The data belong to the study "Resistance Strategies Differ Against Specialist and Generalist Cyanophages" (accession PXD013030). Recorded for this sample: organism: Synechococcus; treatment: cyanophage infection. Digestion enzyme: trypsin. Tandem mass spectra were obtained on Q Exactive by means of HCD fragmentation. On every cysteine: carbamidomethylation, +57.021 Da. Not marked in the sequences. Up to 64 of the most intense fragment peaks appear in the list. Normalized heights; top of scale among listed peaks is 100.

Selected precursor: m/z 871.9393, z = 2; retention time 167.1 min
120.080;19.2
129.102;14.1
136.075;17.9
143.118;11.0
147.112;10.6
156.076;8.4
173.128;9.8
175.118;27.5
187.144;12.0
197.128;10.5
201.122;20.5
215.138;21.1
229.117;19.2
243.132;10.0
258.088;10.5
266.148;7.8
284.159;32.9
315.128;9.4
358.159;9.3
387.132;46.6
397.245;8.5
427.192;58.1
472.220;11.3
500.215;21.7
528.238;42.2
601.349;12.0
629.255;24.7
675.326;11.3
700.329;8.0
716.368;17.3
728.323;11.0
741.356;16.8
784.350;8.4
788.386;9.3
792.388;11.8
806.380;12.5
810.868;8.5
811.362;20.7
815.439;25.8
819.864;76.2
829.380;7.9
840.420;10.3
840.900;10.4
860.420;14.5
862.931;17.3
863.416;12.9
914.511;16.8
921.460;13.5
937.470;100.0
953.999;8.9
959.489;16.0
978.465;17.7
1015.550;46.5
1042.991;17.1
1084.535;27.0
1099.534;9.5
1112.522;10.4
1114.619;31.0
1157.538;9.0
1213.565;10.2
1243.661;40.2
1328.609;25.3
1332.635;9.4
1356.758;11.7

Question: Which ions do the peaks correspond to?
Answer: 175.118 = y1 +R, 601.349 = y5, 716.368 = y6 +D, 815.439 = y7 +V, 914.511 = y8 +V, 1015.550 = y9 +T, 1114.619 = y10 +V, 1243.661 = y11 +E, 1356.758 = y12 +I, 258.088 = b2 +CP, 387.132 = b3 +E, 500.215 = b4 +I, 629.255 = b5 +E, 728.323 = b6 +V, 829.380 = b7 +T, 811.362 = b7-H2O, 472.220 = a4, 700.329 = a6, 862.931 = parent-H2O++, 863.416 = parent-NH3++

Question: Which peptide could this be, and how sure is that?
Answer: CPEIEVTVVDINQAR [99%]

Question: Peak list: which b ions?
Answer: b2, b3, b4, b5, b6 and b7.

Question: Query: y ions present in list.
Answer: y1, y5, y6, y7, y8, y9, y10, y11 and y12.

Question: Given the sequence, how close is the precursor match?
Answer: Referenced to the computed m/z of 871.9407, the error is -1.6 ppm.

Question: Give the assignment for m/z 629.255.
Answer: m/z 629.255: b5, the first 5 residues (CPEIE), charge 1+.